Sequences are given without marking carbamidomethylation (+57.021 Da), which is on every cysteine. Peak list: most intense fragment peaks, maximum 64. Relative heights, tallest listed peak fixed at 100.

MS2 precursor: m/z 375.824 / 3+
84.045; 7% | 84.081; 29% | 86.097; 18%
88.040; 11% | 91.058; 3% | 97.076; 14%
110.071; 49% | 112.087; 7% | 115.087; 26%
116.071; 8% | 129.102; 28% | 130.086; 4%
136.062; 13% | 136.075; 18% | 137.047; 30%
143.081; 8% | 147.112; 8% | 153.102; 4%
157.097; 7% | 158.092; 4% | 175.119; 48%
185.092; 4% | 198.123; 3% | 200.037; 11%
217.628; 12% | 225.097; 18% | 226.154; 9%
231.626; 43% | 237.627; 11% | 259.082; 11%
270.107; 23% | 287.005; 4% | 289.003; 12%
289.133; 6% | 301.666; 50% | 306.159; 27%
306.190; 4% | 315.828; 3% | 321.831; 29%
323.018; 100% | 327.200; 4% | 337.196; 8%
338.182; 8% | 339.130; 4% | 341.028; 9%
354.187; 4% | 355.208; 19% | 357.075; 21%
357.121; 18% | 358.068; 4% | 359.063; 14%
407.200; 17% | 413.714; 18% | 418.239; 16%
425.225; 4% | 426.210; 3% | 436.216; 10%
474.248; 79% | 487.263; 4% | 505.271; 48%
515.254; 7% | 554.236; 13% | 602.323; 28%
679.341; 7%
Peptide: HSIS[Phospho]M[Oxidation]PAMR, probability 99%
Monoisotopic mass: 1124.4508 Da; Intensity explained: 28%; Backbone bonds with an ion: 5 of 8; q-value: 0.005; Precursor neutral mass: 1124.450 Da; Order not shown by the fragments: H1-S2, S4-M5, P6-A7
Peak labels: 175.119 is y1 +R, 306.159 is y2 +M, 474.248 is y4 +PA, 237.627 is y4(2+), 225.097 is b2 +HS, 338.182 is b3 +I, 158.092 is y1-NH3, 289.133 is y2-NH3, 407.200 is b4-H3PO4, 554.236 is b5-H3PO4, 86.097 is Imm-L/I, 110.071 is Imm-H, 112.087 is Imm-R-NH3

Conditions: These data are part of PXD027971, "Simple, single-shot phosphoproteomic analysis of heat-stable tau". The study's record names Macaca mulatta and Rattus norvegicus. Recorded for this sample: material: dorsolateral prefrontal cortex; time: 25.3 years of age; age group: aged; extract: heat-stable fraction, TiO2 phosphopeptide enrichment. Peptides were generated by digestion with trypsin. Tandem mass spectra were obtained on Q Exactive.